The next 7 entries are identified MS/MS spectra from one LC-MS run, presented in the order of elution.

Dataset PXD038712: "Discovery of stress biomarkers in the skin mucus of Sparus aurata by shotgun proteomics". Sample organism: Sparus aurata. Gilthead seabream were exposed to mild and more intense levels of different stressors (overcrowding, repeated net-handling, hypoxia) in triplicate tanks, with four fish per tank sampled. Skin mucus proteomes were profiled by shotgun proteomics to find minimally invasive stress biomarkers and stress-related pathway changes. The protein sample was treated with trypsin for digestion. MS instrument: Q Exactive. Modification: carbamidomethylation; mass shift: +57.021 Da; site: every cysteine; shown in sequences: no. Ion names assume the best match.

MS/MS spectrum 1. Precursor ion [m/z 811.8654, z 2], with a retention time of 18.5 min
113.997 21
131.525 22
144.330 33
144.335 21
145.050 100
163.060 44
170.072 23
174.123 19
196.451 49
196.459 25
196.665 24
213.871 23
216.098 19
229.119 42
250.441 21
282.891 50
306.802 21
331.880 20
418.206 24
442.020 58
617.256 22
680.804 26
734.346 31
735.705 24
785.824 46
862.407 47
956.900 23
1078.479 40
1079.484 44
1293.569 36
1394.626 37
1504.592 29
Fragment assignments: internal SGA (216.098) | b2 (229.119) | y3 (418.206) | y6 (734.346) | y7 (862.407) | y9 (1078.479) | y9 iso1 (1079.484) | y12 (1293.569) | y13 (1394.626)
Top candidate: VETSGASEQTSQQDR
Match confidence: 0.90
Also possible: none in contention

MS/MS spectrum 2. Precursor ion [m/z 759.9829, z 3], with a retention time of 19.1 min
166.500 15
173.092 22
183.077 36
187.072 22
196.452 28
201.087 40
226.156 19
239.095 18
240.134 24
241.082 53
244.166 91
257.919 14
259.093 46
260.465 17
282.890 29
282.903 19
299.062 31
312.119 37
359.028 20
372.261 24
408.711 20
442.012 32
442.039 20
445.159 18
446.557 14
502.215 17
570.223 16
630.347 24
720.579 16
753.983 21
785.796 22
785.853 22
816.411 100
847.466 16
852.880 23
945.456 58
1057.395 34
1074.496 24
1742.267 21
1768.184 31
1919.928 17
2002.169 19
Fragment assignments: a2 (173.092) | b2-18 (183.077) | internal EG (187.072) | b2 (201.087) | y2-18 (226.156) | internal EE-18 (241.082) | y2 (244.166) | internal EE (259.093) | b3-18 (312.119) | y3 (372.261) | y7^2 (408.711) | internal AEED (445.159) | internal EEDK (502.215) | y5 (630.347) | p-18^3 (753.983) | y7 (816.411) | y14^2 (852.880) | y8 (945.456) | b9-18 (1057.395) | y9 (1074.496)
Top candidate: EAEEDKDEEEEEGEEEKPK
Match confidence: 0.90
Also possible: none in contention

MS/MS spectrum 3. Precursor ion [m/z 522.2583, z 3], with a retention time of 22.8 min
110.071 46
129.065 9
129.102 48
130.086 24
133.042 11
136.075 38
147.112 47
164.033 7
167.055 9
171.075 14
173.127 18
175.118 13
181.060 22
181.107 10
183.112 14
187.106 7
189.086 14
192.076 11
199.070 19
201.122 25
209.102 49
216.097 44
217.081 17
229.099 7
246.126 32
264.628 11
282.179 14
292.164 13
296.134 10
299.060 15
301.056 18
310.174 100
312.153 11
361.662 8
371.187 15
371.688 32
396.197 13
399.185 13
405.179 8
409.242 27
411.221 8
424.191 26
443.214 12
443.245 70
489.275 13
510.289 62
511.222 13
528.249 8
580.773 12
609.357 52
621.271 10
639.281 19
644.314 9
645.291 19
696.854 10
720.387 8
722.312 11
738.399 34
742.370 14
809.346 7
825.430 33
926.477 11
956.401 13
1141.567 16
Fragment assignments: imm. H (110.071) | y1-18 (129.102) | y1-17 (130.086) | imm. Y (136.075) | y1 (147.112) | internal TS-18 (171.075) | internal VT-28 (173.127) | internal AH-28 (181.107) | internal VT-18 (183.112) | internal TS (189.086) | b2-17 (199.070) | internal VT (201.122) | internal AH (209.102) | b2 (216.097) | internal SE (217.081) | y2-18 (292.164) | internal AHS (296.134) | y2 (310.174) | b7-18^2 (361.662) | a4 (396.197) | b8-18^2 (405.179) | y3 (409.242) | b4 (424.191) | y4 (510.289) | b5 (511.222) | y5 (609.357) | b6-18 (621.271) | b6 (639.281) | y6-18 (720.387) | b7-18 (722.312) | y6 (738.399) | b8-18 (809.346) | y7 (825.430) | y8 (926.477) | b9 (956.401) | y10 (1141.567)
Top candidate: SQAHSQTSEVTVYK
Match confidence: 0.99
Also possible: none in contention

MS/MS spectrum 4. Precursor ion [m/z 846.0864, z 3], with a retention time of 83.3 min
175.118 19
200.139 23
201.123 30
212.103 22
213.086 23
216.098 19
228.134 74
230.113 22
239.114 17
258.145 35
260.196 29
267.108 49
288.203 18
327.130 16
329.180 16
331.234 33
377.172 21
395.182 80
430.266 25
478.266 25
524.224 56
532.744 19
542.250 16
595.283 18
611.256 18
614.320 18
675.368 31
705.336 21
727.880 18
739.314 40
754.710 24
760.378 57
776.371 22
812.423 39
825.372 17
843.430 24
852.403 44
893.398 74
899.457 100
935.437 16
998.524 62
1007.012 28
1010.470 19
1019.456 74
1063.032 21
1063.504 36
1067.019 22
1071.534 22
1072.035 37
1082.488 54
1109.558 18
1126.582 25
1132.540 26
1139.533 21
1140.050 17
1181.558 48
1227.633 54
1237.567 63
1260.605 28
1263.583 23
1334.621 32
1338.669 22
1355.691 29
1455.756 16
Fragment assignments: internal VQ-28 (200.139) | internal QT-18 (212.103) | internal SQ (216.098) | internal VQ (228.134) | internal QT (230.113) | internal HE-28 (239.114) | y2 (260.196) | internal HE (267.108) | y6-18^2 (329.180) | y3 (331.234) | b3-18 (377.172) | b3 (395.182) | b4 (524.224) | b9-18^2 (532.744) | b5 (611.256) | y11^2 (614.320) | y6 (675.368) | y13^2 (727.880) | b6 (739.314) | y20^3 (760.378) | y7 (812.423) | b7 (852.403) | y8 (899.457) | b8-18 (935.437) | y9 (998.524) | y18^2 (1007.012) | y19^2 (1071.534) | y19^2 iso1 (1072.035) | b9 (1082.488) | y10-17 (1109.558) | y10 (1126.582) | b10 (1181.558) | y11 (1227.633) | y12-17 (1338.669) | y12 (1355.691)
Top candidate: AWHESQITEVQTQVSHNTEALK
Match confidence: 0.99
Also possible: none in contention

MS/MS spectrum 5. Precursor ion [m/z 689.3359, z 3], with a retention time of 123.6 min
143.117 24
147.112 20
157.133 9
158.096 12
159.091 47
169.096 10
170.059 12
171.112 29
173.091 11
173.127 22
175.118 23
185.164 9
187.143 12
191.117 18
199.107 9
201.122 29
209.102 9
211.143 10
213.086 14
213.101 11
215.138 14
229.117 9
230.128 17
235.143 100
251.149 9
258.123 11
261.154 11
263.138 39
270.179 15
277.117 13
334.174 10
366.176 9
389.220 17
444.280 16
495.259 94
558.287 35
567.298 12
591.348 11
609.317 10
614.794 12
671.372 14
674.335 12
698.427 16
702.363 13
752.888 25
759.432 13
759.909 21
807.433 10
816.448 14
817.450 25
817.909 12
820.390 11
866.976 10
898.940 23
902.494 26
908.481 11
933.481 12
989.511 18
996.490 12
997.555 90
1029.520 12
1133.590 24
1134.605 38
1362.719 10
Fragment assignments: y1 (147.112) | imm. W (159.091) | a2 (230.128) | b2 (258.123) | y2 (261.154) | y5 (558.287) | y10^2 (567.298) | y6 (671.372) | y10 (1133.590)
Top candidate: WAGDFELNPDLHLPAENK
Match confidence: 0.90
Also possible: none in contention

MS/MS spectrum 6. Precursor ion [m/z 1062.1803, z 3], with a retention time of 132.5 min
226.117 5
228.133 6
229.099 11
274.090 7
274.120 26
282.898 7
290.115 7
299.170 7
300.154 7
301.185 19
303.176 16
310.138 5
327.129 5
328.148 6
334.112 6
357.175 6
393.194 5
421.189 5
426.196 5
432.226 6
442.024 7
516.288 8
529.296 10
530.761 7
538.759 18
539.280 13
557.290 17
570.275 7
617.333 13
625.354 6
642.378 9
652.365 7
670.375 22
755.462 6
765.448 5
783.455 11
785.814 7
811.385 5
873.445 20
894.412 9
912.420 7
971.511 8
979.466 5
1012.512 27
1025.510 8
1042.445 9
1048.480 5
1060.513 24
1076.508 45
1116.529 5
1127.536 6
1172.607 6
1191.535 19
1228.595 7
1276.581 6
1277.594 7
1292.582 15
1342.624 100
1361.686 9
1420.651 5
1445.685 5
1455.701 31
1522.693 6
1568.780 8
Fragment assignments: b3 (274.120) | y2 (303.176) | internal PET-18 (310.138) | internal PET (328.148) | a4 (393.194) | b4 (421.189) | y4 (516.288) | y9^2 (538.759) | internal PETLE (570.275) | y5 (617.333) | y8 (979.466) | y9-64 (1012.512) | y9 (1076.508) | y10-64 (1127.536) | y10 (1191.535) | y11 (1292.582) | y12 (1420.651) | b14-18 (1445.685)
Top candidate: AAMFPETLETGTTILSTQTDPSQM[Oxidation]TNVQR
Match confidence: 0.90
Also possible: none in contention

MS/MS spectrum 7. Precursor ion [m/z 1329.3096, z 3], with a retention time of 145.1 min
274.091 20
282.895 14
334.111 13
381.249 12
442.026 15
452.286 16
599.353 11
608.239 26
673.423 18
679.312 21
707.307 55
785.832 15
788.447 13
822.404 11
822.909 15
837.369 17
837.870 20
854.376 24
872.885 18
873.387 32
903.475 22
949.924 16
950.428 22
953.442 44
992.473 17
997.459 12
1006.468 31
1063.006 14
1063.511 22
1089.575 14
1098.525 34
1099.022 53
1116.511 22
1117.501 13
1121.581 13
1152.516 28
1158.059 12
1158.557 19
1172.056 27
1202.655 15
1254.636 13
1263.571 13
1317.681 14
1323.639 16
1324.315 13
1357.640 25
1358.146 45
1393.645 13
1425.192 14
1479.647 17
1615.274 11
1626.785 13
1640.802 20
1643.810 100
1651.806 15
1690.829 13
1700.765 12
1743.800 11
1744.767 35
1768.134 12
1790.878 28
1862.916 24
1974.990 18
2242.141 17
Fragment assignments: internal PGIL (381.249) | internal PGILA (452.286) | internal PGILAF (599.353) | b6 (608.239) | y6 (673.423) | a7 (679.312) | b7 (707.307) | y7 (788.447) | y15^2 (822.404) | y15^2 iso1 (822.909) | b15^2 (837.369) | b15^2 iso1 (837.870) | b8 (854.376) | b16^2 (872.885) | b16^2 iso1 (873.387) | y8 (903.475) | b18^2 (949.924) | b18^2 iso1 (950.428) | b9 (953.442) | b19-18^2 (997.459) | b19^2 (1006.468) | b20^2 (1063.006) | b20^2 iso1 (1063.511) | y10 (1089.575) | b21^2 (1098.525) | b21^2 iso1 (1099.022) | b10 (1116.511) | y21^2 (1121.581) | b22^2 (1172.056) | y11 (1202.655) | b11 (1263.571) | y12 (1317.681) | p-17^3 (1323.639) | b13 (1479.647) | y15-17 (1626.785) | y15 (1643.810) | b16 (1744.767) | y16 (1790.878) | y18 (1974.990) | y21 (2242.141)
Top candidate: SGPNDHVFVYFTDHGAPGILAFPNDDLSVDDLQATIK
Match confidence: 0.99
Also possible: none in contention